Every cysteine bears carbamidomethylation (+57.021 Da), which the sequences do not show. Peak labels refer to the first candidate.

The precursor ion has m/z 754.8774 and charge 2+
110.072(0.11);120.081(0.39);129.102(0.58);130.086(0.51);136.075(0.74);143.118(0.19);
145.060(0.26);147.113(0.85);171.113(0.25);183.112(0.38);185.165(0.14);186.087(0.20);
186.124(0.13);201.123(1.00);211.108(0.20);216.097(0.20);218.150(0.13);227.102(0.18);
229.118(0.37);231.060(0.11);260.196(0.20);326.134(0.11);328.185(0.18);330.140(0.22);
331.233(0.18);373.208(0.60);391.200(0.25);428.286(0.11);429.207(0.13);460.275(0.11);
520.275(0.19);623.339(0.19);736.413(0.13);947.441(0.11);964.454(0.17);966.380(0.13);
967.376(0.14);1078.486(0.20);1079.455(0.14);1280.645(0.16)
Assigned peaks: y1 = 147.113 | y2 = 260.196 | y3 = 331.233 | y4 = 460.275 | y5 = 623.339 | y11 = 1280.645 | b2 = 229.118 | y1-H2O = 129.102 | y1-NH3 = 130.086 | b2-H2O = 211.108 | b3-H2O = 326.134 | a2 = 201.123 | internal-DD = 231.060 | imm. Y = 136.075
Assignment: EVDDADKLYEAIK (very high)
Modified residues: none; Elemental formula: C66H105N15O25; Precursor error: -0.2 ppm; Bonds covered: 6 of 12; Observed mass: 1507.740 Da
Apparently also in the isolation window: SGANVNWEEFPEK (2+, m/z 753.84): b2 = 145.060 | b3 = 216.097 | b4 = 330.140 | y3 = 373.208 | b5 = 429.207 | y4 = 520.275 | y8 = 1078.486

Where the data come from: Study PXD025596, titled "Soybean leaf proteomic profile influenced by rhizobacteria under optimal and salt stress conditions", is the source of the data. The sample was taken from Glycine max. Sample details: material: leaf; setting: growth chamber, vermiculite; time: 28 days after planting. The digesting enzyme was trypsin. Mass spectrometer used: Q Exactive HF.